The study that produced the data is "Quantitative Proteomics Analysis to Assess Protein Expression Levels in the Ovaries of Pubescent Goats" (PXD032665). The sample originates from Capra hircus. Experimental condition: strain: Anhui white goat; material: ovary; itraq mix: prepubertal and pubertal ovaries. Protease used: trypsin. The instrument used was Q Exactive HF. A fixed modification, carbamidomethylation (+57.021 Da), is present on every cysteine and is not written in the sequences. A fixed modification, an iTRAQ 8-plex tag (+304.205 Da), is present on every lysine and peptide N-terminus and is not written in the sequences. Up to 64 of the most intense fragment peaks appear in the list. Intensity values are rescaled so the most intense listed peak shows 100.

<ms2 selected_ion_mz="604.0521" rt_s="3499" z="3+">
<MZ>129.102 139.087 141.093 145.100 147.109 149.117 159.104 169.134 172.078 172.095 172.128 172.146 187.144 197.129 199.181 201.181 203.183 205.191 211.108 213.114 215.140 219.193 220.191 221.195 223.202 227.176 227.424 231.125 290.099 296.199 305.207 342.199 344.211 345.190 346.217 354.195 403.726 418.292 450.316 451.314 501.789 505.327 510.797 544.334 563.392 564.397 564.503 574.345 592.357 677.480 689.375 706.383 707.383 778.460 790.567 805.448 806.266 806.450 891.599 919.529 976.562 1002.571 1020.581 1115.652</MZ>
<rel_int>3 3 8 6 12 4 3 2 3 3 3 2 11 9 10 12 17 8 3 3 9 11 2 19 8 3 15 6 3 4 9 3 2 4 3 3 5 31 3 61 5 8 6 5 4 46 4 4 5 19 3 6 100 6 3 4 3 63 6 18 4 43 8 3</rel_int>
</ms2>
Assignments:
mz,ion
451.314,y1 +K
564.397,y2 +I
677.480,y3 +L
790.567,y4 +L
418.292,b1 +L
505.327,b2 +S
592.357,b3 +S
707.383,b4 +D
806.450,b5 +V
919.529,b6 +L
1020.581,b7 +T
574.345,b3-18
689.375,b4-18
1002.571,b7-18
1115.652,b8-18
778.460,a5
187.144,int. LT-28
197.129,int. LT-18
215.140,int. LT
Top candidate: LSSDVLTLLIK [0.99]
Chemical formula: C69[13C]14H148N18[15N]2O23 | Theoretical neutral mass: 1809.1437 Da | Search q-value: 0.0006 | Protein: Lon protease homolog, mitochondrial (LONP1, A0A8C2PBZ7) | Protein positions: 715-725 | Species: Capra hircus | Neutral mass: 1809.134 Da | Order not shown by the fragments: none